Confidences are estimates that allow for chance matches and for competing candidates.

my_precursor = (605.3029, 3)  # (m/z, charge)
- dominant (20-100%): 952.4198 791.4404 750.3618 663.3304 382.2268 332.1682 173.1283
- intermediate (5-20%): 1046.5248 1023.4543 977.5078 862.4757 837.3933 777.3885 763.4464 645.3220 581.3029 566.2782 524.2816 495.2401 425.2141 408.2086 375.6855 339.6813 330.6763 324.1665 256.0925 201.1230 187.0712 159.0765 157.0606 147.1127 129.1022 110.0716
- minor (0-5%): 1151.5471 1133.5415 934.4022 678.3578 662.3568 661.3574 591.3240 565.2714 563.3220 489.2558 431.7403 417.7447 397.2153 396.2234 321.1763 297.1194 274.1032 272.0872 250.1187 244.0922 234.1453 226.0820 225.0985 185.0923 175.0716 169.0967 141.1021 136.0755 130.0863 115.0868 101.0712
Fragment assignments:
imm(H) 110.07
y1-H2O 129.10
y1-NH3 130.09
PA-CO internal 141.10
y1 147.11
SS-H2O internal 157.06
AS internal 159.08
PA internal 169.10
a2 173.13
SS internal 175.07
SP internal 185.09
AD internal 187.07
b2 201.12
SH internal 225.10
y2 234.15
ADS-H2O internal 256.09
ADS internal 274.10
y3 321.18
SHV internal 324.17
b7-H2O(2+) 330.68
y7(2+) 332.17
b7(2+) 339.68
y8(2+) 375.69
b8(2+) 396.22
y4 408.21
b4 425.21
b9(2+) 431.74
b10(2+) 489.26
y5 495.24
b5 524.28
y6 566.28
b6 581.30
y7-H2O 645.32
y7 663.33
b7 678.36
y8 750.36
a8 763.45
b8 791.44
y9 837.39
b9 862.48
y10-H2O 934.40
y10 952.42
b10 977.51
y11 1023.45
b11-H2O 1046.52
Proposed peptide: SISHVGPIADSSPASSSSK (prob. 99%)
Formula: C75H124N22O30
Monoisotopic mass: 1812.8854 Da
Mass error: +0.8 ppm
Intensity explained: 84%
Bonds covered: 16 of 18
Species: Homo sapiens
Stretches of unproven order: S1-I2, S3-H4

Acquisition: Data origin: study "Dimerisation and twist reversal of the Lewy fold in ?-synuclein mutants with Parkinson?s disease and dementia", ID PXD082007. The material is from Homo sapiens. Experimental condition: material: brain; extract: sarkosyl-insoluble fraction; method: label-free LC-MS/MS, Q Exactive Plus. The proteins underwent trypsin digestion. The method of fragmentation was HCD.